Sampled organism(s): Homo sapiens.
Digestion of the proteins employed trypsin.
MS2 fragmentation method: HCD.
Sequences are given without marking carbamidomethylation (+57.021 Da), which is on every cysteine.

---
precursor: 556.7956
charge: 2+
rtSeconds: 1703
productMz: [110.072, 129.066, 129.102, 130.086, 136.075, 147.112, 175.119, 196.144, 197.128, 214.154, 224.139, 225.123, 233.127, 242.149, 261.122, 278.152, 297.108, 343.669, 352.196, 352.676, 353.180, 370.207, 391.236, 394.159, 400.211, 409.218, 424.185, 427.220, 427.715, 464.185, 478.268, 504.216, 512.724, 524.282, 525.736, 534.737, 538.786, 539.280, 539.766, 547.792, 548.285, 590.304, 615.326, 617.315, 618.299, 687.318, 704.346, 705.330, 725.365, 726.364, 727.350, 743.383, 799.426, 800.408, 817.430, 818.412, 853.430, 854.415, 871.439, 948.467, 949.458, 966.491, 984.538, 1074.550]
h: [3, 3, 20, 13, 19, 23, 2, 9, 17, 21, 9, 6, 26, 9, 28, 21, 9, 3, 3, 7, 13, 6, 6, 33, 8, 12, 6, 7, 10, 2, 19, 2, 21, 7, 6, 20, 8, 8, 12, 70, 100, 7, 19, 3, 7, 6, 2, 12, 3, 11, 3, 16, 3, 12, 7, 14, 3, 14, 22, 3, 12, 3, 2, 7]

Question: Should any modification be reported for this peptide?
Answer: No, none.

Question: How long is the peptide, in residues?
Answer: Number of residues: 9.

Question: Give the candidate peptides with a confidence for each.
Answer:
#1 QLQQHSLMK	99%

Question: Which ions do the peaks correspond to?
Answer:
m/z 110.072: immonium H
m/z 129.102: y1-H2O
m/z 130.086: y1-NH3
m/z 147.112: y1
m/z 214.154: a2
m/z 224.139: b2-H2O
m/z 225.123: b2-NH3
m/z 242.149: b2
m/z 261.122: y2-NH3
m/z 278.152: y2
m/z 352.196: b3-H2O
m/z 352.676: b6-H2O²⁺
m/z 353.180: b3-NH3
m/z 370.207: b3
m/z 391.236: y3
m/z 409.218: b7-H2O²⁺
m/z 427.220: y7-H2O²⁺
m/z 427.715: y7-NH3²⁺
m/z 478.268: y4
m/z 547.792: parent-H2O²⁺
m/z 548.285: parent-NH3²⁺
m/z 615.326: y5
m/z 617.315: b5-H2O
m/z 618.299: b5-NH3
m/z 704.346: b6-H2O
m/z 705.330: b6-NH3
m/z 726.364: y6-NH3
m/z 743.383: y6
m/z 817.430: b7-H2O
m/z 818.412: b7-NH3
m/z 853.430: y7-H2O
m/z 854.415: y7-NH3
m/z 871.439: y7
m/z 948.467: b8-H2O
m/z 949.458: b8-NH3

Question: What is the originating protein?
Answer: Leucine-rich repeat transmembrane neuronal protein 4 (LRRTM4, Q86VH4), residues 456 to 464.

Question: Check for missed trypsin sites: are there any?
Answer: No site was missed.

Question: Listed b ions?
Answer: b2 and b3.

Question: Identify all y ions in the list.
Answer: y1, y2, y3, y4, y5, y6 and y7.